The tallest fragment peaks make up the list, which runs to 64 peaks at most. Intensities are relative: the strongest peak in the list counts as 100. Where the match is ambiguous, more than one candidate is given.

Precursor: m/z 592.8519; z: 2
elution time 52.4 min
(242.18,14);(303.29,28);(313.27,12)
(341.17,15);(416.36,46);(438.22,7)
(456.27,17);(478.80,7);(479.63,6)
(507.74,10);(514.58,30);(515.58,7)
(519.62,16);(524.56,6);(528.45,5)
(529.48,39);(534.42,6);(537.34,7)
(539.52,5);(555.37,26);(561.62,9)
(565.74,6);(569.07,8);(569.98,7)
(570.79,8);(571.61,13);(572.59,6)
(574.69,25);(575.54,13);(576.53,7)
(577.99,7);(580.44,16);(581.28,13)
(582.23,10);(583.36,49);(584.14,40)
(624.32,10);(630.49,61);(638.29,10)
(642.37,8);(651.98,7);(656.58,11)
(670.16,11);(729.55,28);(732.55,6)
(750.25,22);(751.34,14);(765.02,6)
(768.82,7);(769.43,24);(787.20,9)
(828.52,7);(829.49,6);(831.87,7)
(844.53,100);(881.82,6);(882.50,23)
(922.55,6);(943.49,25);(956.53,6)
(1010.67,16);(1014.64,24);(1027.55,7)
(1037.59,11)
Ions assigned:
242.18,b3
303.29,y2
313.27,a4
341.17,b4
416.36,y3
438.22,b5-H2O
456.27,b5
507.74,y9^2
529.48,y4
537.34,b6-H2O
555.37,b6
583.36,precursor-H2O^2
630.49,y5
638.29,b7-H2O
656.58,b7
729.55,y6
769.43,b8
844.53,y7
882.50,b9
943.49,y8
1010.67,b10
1014.64,y9
Sequence: VAAVDVTLLQR
Match confidence: almost certain
Modified residues: none | Molecular formula: C52H93N15O16 | Calculated monoisotopic mass: 1183.6925 Da | Mass error: -2.7 ppm | Share of listed intensity explained: 58% | Backbone bonds with an ion: 9 of 10 | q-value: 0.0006 | Measured neutral mass: 1183.689 Da

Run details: Organism of origin: Magallana gigas. Recorded for this sample: material: gill mitochondria. For digestion, trypsin was used. Fragmentation by CID. Low-resolution MS/MS; allow 0.5 m/z on fragment masses.